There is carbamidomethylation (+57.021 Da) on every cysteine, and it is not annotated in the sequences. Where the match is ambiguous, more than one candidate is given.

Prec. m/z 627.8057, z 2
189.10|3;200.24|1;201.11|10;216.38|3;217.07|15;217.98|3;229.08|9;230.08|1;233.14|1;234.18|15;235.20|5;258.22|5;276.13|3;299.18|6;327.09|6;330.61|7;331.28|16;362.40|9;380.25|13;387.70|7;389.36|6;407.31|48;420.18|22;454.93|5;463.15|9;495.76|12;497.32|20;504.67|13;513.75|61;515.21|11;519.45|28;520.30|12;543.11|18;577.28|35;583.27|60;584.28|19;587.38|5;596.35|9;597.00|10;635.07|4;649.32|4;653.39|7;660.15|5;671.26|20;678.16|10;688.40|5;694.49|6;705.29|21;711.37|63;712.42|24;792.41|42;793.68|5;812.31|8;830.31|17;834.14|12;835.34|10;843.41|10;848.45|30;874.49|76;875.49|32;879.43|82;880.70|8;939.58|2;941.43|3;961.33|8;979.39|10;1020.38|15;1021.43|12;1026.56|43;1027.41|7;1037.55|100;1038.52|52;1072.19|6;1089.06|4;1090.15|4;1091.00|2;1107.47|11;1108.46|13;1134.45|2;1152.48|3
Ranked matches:
* N[Deamidated]LFSSQGIMEK (very high)
Calculated monoisotopic mass: 1253.5962 Da
Error: +0.5 ppm
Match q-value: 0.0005
Protein: Small ribosomal subunit protein bS16 (rpsP, P21474)
Organism: Bacillus subtilis
Neutral mass: 1253.597 Da
Order taken from the database: N1-L2
Interpreted peaks:
y2+ +EK	276.13
y3+ +M	407.31
y4+ +I	520.30
y5+ +G	577.28
y6+ +Q	705.29
y7+ +S	792.41
y8+ +S	879.43
y9+ +F	1026.56
y9++	513.75
b2+ +N[Deamidated]L	229.08
b4+ +FS	463.15
b8+	848.45
b9+ +M	979.39
b10+ +E	1108.46
y2-H2O+	258.22
y6-NH3+	688.40
a2+	201.11
y9+ isotope	1027.41

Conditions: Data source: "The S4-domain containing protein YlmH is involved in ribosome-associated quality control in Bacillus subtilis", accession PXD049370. Organism of origin: Bacillus subtilis subsp. subtilis str. 168. Sample conditions: strain: 168; material: cells; medium: LB; extract: anti-FLAG affinity pull-down, in-gel tryptic digest. Enzyme: trypsin. The spectra were recorded on Q Exactive Plus. Fragment tolerance: 0.5 m/z.